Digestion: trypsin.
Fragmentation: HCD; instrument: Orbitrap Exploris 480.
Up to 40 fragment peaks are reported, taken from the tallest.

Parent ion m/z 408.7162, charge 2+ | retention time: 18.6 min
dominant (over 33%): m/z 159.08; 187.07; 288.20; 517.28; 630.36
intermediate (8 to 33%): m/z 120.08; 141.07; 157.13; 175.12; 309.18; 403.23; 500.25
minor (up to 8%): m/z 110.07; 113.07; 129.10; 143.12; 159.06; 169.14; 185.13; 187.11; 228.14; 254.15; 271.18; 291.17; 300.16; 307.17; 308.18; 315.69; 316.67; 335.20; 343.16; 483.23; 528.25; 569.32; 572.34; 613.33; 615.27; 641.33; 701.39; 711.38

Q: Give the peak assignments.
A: 517.28 y4+; 288.20 y2+; 630.36 y5+; 159.08 a2+; 187.07 b2+; 403.23 y3+; 175.12 y1+; 500.25 y4-NH3+; 157.13 int. AL-CO; 613.33 y5-NH3+; 315.69 y5++; 228.14 int. LN; 185.13 int. AL; 343.16 int. LND; 300.16 b3+; 701.39 y6+; 307.17 y5-NH3++; 271.18 y2-NH3+

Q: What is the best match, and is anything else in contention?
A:
  DALNDLR (confidence 99%)

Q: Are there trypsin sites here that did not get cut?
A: There are none.

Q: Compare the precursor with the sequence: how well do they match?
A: Using the theoretical m/z of 408.7141, one obtains an error of +5.0 ppm.

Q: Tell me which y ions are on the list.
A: y1, y2, y3, y4, y5 and y6.